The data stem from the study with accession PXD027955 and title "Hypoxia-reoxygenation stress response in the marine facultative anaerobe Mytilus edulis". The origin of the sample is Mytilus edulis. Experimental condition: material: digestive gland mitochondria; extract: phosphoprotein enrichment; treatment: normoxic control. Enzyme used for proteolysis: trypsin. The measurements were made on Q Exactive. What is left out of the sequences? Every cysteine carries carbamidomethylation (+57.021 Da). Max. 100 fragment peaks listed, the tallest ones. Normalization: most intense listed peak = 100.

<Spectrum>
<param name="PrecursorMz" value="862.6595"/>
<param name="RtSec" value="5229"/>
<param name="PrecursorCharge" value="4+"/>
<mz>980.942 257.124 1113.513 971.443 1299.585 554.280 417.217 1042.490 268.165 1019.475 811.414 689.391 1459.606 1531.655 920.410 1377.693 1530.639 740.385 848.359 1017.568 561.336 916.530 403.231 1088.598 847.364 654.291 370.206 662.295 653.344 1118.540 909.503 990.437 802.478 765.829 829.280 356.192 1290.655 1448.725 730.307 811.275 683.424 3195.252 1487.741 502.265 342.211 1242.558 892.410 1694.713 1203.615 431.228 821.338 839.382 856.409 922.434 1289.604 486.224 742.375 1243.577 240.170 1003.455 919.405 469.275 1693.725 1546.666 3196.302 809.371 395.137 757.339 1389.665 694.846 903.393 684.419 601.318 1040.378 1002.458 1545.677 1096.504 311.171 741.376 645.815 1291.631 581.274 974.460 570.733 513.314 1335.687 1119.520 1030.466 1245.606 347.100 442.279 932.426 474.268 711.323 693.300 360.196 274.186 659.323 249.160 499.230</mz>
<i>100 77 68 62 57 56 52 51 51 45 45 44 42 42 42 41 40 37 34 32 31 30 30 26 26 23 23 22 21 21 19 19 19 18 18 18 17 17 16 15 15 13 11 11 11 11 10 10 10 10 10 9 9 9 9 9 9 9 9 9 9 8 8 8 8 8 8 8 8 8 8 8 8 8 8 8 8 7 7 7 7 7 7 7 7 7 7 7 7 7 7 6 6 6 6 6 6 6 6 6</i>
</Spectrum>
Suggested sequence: GQAIVYNDGKDQVVPGLYACGEAACASVHGANR [99%]
Molecular formula: C145H227N45O49S2
Precursor error: -0.2 ppm
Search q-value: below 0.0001
Protein match: Succinate dehydrogenase [ubiquinone] flavoprotein subunit, mitochondrial (MEDL_41764, A0A8S3TEG9)
Observed mass: 3446.609 Da
Residues whose order the peaks leave open: G1-A3, Y6-D11, G16-L17, A31-R33
Explained peaks: 360.196 y(3), 417.217 y(4), 554.280 y(5), 653.344 y(6), 740.385 y(7), 811.414 y(8), 971.443 y(9), 486.224 y(9)^2, 1042.490 y(10), 1113.513 y(11), 1242.558 y(12), 1299.585 y(13), 1459.606 y(14), 730.307 y(14)^2, 1530.639 y(15), 765.829 y(15)^2, 1693.725 y(16), 847.364 y(16)^2, 932.426 y(18)^2, 980.942 y(19)^2, 654.291 y(19)^3, 1030.466 y(20)^2, 257.124 b(3), 370.206 b(4), 469.275 b(5), 581.274 b(11)^2, 1289.604 b(12), 694.846 b(13)^2, 1487.741 b(14), 1096.504 y(11)-NH3, 342.211 a(4), 268.165 internal PGL, 347.100 internal CGE, 431.228 internal PGLY, 502.265 internal PGLYA, 662.295 internal PGLYAC, 1531.655 y(15) iso1
Another precursor seems to contribute: SCFGM(ox)TEPNVASSDATNIQSSIVR, 3+, precursor 863.06. Ions: 274.186 y(2), 395.137 b(3), 561.336 y(5), 689.391 y(6), 802.478 y(7), 829.280 b(7), 1017.568 y(9), 1040.378 b(9), 1088.598 y(10), 1290.655 y(12), 1377.693 y(13), 1448.725 y(14)